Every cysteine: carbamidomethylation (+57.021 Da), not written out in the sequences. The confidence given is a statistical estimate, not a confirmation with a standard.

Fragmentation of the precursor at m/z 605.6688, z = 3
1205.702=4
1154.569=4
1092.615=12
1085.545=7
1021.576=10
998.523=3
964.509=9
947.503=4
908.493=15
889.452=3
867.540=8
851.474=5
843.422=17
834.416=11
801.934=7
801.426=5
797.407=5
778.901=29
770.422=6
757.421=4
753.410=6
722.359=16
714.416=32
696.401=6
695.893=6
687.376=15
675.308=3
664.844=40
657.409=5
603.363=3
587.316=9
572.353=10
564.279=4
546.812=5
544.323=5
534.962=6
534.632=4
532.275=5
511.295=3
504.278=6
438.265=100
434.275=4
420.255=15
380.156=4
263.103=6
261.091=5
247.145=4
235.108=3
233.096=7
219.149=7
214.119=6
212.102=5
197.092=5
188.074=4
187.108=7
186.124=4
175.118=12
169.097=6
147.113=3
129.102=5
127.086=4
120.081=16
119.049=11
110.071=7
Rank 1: VNPNGGAIALGHPLGATGAK
Posterior probability: 99%
Modified residues: none | Chemical formula: C79H131N25O24 | Theoretical neutral mass: 1813.9799 Da | Mass error: +2.6 ppm | Intensity explained: 27% | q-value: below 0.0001 | Source protein: Steroid 3-ketoacyl-CoA thiolase FadA6 (fadA6, I6XHJ3) | Precursor neutral mass: 1813.985 Da
Interpreted peaks:
1205.702=4 [y13]
1154.569=4 [unknown]
1092.615=12 [y12]
1085.545=7 [unknown]
1021.576=10 [y11]
998.523=3 [unknown]
964.509=9 [unknown]
947.503=4 [b11-NH3]
908.493=15 [y10]
889.452=3 [unknown]
867.540=8 [unknown]
851.474=5 [y9]
843.422=17 [unknown]
834.416=11 [unknown]
801.934=7 [unknown]
801.426=5 [unknown]
797.407=5 [unknown]
778.901=29 [unknown]
770.422=6 [unknown]
757.421=4 [unknown]
753.410=6 [unknown]
722.359=16 [unknown]
714.416=32 [y8]
696.401=6 [y8-H2O]
695.893=6 [y16 2+]
687.376=15 [y16-NH3 2+]
675.308=3 [unknown]
664.844=40 [unknown]
657.409=5 [unknown]
603.363=3 [unknown]
587.316=9 [unknown]
572.353=10 [unknown]
564.279=4 [unknown]
546.812=5 [y12 2+]
544.323=5 [unknown]
534.962=6 [y18 3+ M+1]
534.632=4 [y18 3+]
532.275=5 [unknown]
511.295=3 [y11 2+]
504.278=6 [y6]
438.265=100 [unknown]
434.275=4 [unknown]
420.255=15 [unknown]
380.156=4 [unknown]
263.103=6 [unknown]
261.091=5 [unknown]
247.145=4 [unknown]
235.108=3 [unknown]
233.096=7 [unknown]
219.149=7 [unknown]
214.119=6 [b2]
212.102=5 [unknown]
197.092=5 [b2-NH3]
188.074=4 [unknown]
187.108=7 [unknown]
186.124=4 [a2]
175.118=12 [unknown]
169.097=6 [unknown]
147.113=3 [y1]
129.102=5 [y1-H2O]
127.086=4 [unknown]
120.081=16 [unknown]
119.049=11 [unknown]
110.071=7 [Imm-H]

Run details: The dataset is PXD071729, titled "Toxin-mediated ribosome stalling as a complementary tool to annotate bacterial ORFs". The sample is from Mycobacterium tuberculosis H37Rv. Digest: trypsin. Instrument | Orbitrap Eclipse.